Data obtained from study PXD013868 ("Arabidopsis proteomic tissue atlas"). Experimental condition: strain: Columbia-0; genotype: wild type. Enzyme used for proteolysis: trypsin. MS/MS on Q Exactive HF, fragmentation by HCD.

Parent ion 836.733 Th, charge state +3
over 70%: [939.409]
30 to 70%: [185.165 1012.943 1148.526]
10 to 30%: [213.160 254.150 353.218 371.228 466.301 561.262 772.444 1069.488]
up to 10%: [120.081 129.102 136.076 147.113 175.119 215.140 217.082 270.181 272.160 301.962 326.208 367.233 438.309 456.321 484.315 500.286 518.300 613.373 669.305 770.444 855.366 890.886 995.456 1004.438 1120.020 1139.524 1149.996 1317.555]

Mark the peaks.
{"y1+": 175.119, "y4+": 561.262, "y7+": 995.456, "y10++": 669.305, "y13++": 855.366, "y14++": 890.886, "y15++": 939.409, "y16++": 1012.943, "y17++": 1069.488, "y18++": 1120.020, "y19++": 1148.526, "b2+": 213.160, "b3+": 270.181, "b4+": 371.228, "b5+": 484.315, "y16-NH3++": 1004.438, "y19-H2O++": 1139.524, "b4-H2O+": 353.218, "b5-H2O+": 466.301, "b6-H2O+": 613.373, "a2+": 185.165, "a5+": 456.321, "internal-TI": 215.140, "internal-IGT-H2O": 254.150, "internal-IGT": 272.160, "imm F": 120.081, "imm Y": 136.076}

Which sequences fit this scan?
VIGTIFPAPC(cam)DNLDRYDEQER - confident, 99%